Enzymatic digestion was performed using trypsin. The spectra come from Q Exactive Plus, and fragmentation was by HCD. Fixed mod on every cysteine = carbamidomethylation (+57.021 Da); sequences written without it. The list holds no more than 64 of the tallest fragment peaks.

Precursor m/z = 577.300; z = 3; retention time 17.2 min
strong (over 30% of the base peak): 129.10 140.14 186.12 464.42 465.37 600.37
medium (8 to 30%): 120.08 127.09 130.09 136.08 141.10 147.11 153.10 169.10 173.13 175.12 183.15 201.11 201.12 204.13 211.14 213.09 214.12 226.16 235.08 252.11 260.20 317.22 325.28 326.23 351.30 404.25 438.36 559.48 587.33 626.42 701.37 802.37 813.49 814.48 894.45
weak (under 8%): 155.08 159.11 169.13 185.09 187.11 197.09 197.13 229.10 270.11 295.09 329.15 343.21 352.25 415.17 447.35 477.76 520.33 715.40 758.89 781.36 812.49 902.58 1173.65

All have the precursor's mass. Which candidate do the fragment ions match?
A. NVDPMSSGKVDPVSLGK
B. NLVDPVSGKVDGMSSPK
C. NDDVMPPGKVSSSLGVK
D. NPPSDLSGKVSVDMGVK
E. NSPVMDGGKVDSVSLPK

A

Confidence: high
Labelled peaks: {"y1-H2O": 129.10, "y1-NH3": 130.09, "y1": 147.11, "y3²⁺": 159.11, "a2": 186.12, "y2-NH3": 187.11, "b2-NH3": 197.09, "y2": 204.13, "b2": 214.12, "y3": 317.22, "b3": 329.15, "y4": 404.25, "y12²⁺": 587.33, "y6": 600.37, "y14²⁺": 701.37, "y7": 715.40, "y15²⁺": 758.89, "y12": 1173.65}